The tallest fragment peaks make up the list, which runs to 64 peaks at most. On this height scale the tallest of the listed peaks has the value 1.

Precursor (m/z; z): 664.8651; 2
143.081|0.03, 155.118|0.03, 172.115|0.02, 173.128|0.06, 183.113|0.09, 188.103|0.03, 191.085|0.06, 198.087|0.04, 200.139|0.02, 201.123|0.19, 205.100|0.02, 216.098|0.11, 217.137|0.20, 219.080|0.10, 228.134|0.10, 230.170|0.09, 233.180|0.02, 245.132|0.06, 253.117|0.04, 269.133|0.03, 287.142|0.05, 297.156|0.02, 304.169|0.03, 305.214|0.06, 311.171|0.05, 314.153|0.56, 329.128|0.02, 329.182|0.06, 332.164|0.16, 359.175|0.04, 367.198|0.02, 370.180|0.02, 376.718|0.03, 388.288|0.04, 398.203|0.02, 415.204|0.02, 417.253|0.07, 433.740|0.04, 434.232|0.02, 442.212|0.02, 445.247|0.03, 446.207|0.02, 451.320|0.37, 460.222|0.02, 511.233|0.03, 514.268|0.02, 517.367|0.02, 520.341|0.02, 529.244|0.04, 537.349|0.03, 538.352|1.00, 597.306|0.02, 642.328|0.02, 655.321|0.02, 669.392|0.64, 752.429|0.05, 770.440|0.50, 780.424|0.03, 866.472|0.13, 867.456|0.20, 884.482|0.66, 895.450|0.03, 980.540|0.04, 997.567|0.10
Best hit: LSMINTMSK[TMTpro]
P(correct): 99%
PTMs: a TMTpro tag on K9
Calculated mass: 1327.7164 Da
Cleavages seen: 7 of 8
Protein match: Endophilin-A1 (Sh3gl2, O35179)
Measured neutral mass: 1327.716 Da
Order not shown by the fragments: L1-S2
What each peak is:
173.128 a2
183.113 b2-H2O
188.103 int NT-CO
191.085 int SM-CO
198.087 int NT-H2O
200.139 int IN-CO
201.123 b2
216.098 int NT
217.137 int MI-CO
219.080 int SM
228.134 int IN
245.132 int MI
304.169 a3
305.214 tag ion
311.171 int INT-H2O
314.153 b3-H2O
329.182 int INT
332.164 b3
359.175 int MIN
376.718 y4-H2O++
417.253 a4
433.740 y5-H2O++
434.232 y5-NH3++
445.247 b4
446.207 int SMIN
451.320 y1
460.222 int MINT
520.341 y2-H2O
538.352 y2
642.328 b6-H2O
669.392 y3
752.429 y4-H2O
770.440 y4
866.472 y5-H2O
867.456 y5-NH3
884.482 y5
980.540 y6-NH3
997.567 y6

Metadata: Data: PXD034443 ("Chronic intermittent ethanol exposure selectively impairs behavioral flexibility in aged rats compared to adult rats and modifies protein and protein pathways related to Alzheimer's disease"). The material is from Rattus norvegicus. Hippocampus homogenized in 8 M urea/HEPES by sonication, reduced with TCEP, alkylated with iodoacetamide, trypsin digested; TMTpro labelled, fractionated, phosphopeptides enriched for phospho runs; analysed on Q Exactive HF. Sample details: material: hippocampus; time: young adult (8 weeks old at start); tmt mix: ethanol gavage and water gavage rats; fraction: 8. Protease used: trypsin. Mass spectrometer used: Q Exactive HF.